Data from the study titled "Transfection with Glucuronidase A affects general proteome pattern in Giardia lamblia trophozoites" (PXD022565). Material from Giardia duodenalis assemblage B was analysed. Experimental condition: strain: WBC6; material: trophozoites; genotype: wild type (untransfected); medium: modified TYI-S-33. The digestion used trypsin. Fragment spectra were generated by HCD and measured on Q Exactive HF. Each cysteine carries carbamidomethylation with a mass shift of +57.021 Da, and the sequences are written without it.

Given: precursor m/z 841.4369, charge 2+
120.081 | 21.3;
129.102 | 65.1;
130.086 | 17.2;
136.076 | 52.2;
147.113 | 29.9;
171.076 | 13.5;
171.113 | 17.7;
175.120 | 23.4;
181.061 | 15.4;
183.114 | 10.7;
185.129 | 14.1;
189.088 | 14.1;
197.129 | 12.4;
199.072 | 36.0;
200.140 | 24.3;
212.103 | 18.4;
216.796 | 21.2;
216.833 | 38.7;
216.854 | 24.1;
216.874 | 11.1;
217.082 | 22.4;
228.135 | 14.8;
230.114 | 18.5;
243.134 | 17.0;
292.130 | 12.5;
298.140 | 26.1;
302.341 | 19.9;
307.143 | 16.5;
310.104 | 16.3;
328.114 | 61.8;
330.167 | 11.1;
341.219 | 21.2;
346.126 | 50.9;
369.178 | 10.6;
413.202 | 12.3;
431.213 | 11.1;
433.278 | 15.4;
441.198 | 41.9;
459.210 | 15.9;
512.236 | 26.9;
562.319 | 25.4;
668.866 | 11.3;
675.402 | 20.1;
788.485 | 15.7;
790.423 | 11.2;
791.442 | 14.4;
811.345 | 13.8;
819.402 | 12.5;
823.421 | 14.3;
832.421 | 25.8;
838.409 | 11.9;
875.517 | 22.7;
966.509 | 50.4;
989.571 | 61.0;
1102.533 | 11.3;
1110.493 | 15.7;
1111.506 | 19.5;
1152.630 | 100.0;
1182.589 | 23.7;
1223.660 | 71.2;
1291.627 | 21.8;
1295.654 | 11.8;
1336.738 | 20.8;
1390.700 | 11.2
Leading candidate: ESELAYNSIIESAKK (99%)
Modified residues: none; Formula: C73H120N18O27; Error: +1.3 ppm; Matched intensity: 59%; Source protein: Sjogrens syndrome nuclear autoantigen 1-like protein (QR46_3125, A0A132NS29); Position in protein: 81-95; Observed mass: 1680.859 Da
Fragment ions:
ion	m/z
y1	147.113
y4	433.278
y5	562.319
y6	675.402
y7	788.485
y8	875.517
y9	989.571
y10	1152.630
y11	1223.660
y12	1336.738
y12 2+	668.866
b2	217.082
b3	346.126
b4	459.210
y1-H2O	129.102
y1-NH3	130.086
b2-H2O	199.072
b3-H2O	328.114
b4-H2O	441.198
b5-H2O	512.236
b10-H2O	1102.533
a2	189.088
a4	431.213
p-H2O 2+	832.421
internal LA	185.129
internal AK	200.140
internal EL	243.134
internal SEL	330.167
Imm-Y	136.076